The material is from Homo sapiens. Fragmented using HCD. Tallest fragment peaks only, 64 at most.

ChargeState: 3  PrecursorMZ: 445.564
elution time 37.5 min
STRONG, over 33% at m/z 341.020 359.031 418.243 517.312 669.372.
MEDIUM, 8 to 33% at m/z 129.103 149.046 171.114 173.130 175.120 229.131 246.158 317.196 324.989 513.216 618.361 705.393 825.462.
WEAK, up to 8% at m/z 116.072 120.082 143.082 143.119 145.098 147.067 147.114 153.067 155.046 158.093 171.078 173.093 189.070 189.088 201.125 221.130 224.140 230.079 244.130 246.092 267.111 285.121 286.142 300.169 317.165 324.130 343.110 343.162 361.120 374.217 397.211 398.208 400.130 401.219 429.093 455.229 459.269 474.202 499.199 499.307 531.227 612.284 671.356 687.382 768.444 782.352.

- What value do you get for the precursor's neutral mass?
  A neutral mass of 1333.670 Da follows from (m/z − 1.00728) × 3.

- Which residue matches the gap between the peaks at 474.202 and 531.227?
  Gap 57.025: glycine (G), residue mass 57.021.

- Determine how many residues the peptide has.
  Peptide length = 14 residues.

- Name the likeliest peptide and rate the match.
  LGDGMGVSTVTAAR, 99%

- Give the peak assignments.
  internal AA at 143.082, a2 at 143.119, internal TA-CO at 145.098, y1-NH3 at 158.093, internal ST-H2O at 171.078, b2 at 171.114, internal TA at 173.093, internal TV-CO at 173.130, y1 at 175.120, internal GM at 189.070, internal ST at 189.088, internal TV at 201.125, y2-NH3 at 229.131, internal GDG at 230.079, internal GVS at 244.130, internal GMG at 246.092, y2 at 246.158, b3 at 286.142, y3-NH3 at 300.169, y3 at 317.196, b4 at 343.162, internal GDGM at 361.120, y4-NH3 at 401.219, y4 at 418.243, b5 at 474.202, y5-H2O at 499.307, b6-H2O at 513.216, y5 at 517.312, b6 at 531.227, b7-H2O at 612.284, y6 at 618.361, y7-H2O at 687.382, y7 at 705.393

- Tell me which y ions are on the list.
  y1, y2, y3, y4, y5, y6 and y7.

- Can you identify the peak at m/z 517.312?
  At m/z 517.312 the ion is y5, which denotes the last 5 residues (VTAAR), charge 1+.

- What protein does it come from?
  Alkaline phosphatase, tissue-nonspecific isozyme (ALPL, P05186), residues 58 to 71; it is shared, with other genes numbering 2.

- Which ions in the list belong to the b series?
  b2, b3, b4, b5 and b6.